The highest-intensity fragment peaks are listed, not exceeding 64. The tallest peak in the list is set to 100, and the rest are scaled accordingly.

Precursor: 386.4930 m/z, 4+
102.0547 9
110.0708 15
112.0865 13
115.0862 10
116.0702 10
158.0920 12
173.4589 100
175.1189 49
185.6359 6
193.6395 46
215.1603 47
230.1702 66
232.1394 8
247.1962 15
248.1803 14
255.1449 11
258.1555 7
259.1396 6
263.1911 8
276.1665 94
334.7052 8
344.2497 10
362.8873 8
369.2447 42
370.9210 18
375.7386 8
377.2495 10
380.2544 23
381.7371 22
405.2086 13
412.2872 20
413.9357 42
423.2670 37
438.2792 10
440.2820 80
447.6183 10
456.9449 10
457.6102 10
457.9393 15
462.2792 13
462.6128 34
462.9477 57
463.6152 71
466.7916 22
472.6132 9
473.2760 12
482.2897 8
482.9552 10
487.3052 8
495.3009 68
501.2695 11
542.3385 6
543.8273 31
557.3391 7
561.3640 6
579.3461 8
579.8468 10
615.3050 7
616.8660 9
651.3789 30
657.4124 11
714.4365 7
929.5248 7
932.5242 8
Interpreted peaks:
y1 +R 175.1189
y2 +T 276.1665
y3 +E 405.2086
y4²⁺ +K[TMT6plex] 381.7371
y5²⁺ +I 438.2792
y6²⁺ +G 466.7916
y7²⁺ +G 495.3009
y8²⁺ +P 543.8273
y8³⁺ 362.8873
y9²⁺ +A 579.3461
b1²⁺ +[TMT6plex]-R 193.6395
b5²⁺ 334.7052
b7³⁺ +IK[TMT6plex] 380.2544
b8³⁺ +E 423.2670
y1-NH3 158.0920
y2-H2O 258.1555
y2-NH3 259.1396
b2-NH3 440.2820
b5-NH3 651.3789
b7-NH3²⁺ 561.3640
internal K[TMT6plex]E 487.3052
internal GIK[TMT6plex]E 657.4124
imm(E) 102.0547
imm(R-NH3) 112.0865
tag ion 230.1702
y9²⁺ 13C 579.8468
Proposed peptides:
1. [TMT6plex]-RAPGGIK[TMT6plex]ETR (0.99)
Mods: a TMT 6/10/11-plex tag on the N-terminus and a TMT 6/10/11-plex tag on K7; Formula: C61[13C]8H121N19[15N]2O18; Calculated monoisotopic mass: 1541.9408 Da; Mass error: +1.4 ppm; Intensity explained: 49%; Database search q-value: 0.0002; Protein match: Myeloid leukemia factor 1 (MLF1, P58340); Protein positions: 132-141; Measured neutral mass: 1541.943 Da; Order not fixed by the main ion series: none

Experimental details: The sample comes from Homo sapiens. Recorded for this sample: material: sperm from semen; clinical group: normal. Digestion was done with trypsin. Note that the data were acquired on Orbitrap Fusion with HCD fragmentation.